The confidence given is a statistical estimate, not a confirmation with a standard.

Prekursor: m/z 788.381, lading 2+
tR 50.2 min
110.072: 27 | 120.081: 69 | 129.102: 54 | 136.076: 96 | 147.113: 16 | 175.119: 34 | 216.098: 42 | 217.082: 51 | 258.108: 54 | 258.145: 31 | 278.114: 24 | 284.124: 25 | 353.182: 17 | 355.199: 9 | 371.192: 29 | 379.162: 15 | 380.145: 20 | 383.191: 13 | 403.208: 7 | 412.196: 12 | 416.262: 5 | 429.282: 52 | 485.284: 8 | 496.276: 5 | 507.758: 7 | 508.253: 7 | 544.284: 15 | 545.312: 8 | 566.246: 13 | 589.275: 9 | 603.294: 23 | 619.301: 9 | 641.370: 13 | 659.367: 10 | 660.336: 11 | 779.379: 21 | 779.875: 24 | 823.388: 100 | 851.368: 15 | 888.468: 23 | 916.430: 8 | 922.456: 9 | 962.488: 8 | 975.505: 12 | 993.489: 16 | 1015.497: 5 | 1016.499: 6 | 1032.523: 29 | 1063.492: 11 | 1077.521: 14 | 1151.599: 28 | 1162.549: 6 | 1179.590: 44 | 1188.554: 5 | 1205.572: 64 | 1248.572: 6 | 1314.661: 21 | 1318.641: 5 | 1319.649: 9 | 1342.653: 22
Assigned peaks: 659.367 [b5], 888.468 [b7 +TQ], 975.505 [b8 +S], 1032.523 [b9 +G], 1179.590 [b10 +F], 1342.653 [b11 +Y], 216.098 [y2-H2O], 217.082 [y2-NH3], 379.162 [y3-H2O], 380.145 [y3-NH3], 1015.497 [b9-NH3], 507.758 [b9-H2O 2+], 508.253 [b9-NH3 2+], 1151.599 [a10], 1314.661 [a11], 779.379 [precursor-H2O 2+], 779.875 [precursor-NH3 2+], 120.081 [Imm-F], 136.076 [Imm-Y], 1016.499 [b9-NH3 iso1]
Sequence: LRFQNTQSGFYNT
Assignment confidence: confident
Other candidates: -
PTMs: none
Molecular formula: C70H102N20O22
Species: Mus musculus
Order not shown by the fragments: L1-N5, T6-Q7, N12-T13

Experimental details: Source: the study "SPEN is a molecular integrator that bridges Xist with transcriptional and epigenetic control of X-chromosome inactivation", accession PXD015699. The specimen is from Mus musculus. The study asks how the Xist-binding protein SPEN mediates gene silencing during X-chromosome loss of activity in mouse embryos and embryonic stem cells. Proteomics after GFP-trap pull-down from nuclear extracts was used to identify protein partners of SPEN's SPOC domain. The sample: material: nuclear extract; extract: GFP-trap immunoprecipitate. Proteolytic enzyme: trypsin. The mass spectrometer used was Q Exactive HF-X, with HCD as the fragmentation method.